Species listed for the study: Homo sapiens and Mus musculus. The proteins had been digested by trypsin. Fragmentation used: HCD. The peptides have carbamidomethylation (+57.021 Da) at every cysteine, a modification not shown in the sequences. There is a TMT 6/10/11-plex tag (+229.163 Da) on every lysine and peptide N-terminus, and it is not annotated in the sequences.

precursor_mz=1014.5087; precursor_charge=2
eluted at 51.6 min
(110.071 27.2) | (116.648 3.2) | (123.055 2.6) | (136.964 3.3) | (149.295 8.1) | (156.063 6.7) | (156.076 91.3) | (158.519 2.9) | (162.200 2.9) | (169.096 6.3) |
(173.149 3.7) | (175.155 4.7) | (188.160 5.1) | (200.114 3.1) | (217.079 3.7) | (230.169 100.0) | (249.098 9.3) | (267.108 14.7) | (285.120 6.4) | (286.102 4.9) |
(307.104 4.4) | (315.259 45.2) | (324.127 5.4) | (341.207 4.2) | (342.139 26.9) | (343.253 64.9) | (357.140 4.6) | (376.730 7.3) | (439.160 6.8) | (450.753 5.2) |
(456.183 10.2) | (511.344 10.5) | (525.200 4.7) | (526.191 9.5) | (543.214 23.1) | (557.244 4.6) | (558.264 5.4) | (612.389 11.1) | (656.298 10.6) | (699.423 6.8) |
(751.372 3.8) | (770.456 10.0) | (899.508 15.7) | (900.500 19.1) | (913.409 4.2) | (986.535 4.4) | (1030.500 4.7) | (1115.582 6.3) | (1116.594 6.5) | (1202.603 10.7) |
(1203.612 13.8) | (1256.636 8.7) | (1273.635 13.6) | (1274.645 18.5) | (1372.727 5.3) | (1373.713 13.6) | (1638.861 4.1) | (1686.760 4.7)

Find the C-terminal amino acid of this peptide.
That is histidine (H).

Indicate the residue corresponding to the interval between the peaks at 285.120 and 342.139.
The residue mass of glycine (G) is 57.021, which matches the gap of 57.019.

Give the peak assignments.
156.076  y1
285.120  y2
342.139  y3
456.183  y4
543.214  y5
656.298  y6
343.253  b1
511.344  b3
612.389  b4
699.423  b5
770.456  b6
899.508  b7
986.535  b8
1115.582  b9
1202.603  b10
1273.635  b11
1372.727  b12
267.108  y2-H2O
324.127  y3-H2O
439.160  y4-NH3
525.200  y5-H2O
526.191  y5-NH3
315.259  a1
169.096  internal PA
217.079  internal ES
110.071  Imm-H
230.169  whole tag
1116.594  b9 isotope
1203.612  b10 isotope
1274.645  b11 isotope

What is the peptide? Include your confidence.
LPATSAESESAVISNGEH
Est. probability: 99%

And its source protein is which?
Hydroxymethylglutaryl-CoA synthase, cytoplasmic (Hmgcs1, Q8JZK9, Mus musculus), residues 503 to 520.

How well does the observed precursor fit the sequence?
Referenced to the computed m/z of 1014.5078, the error is +0.9 ppm.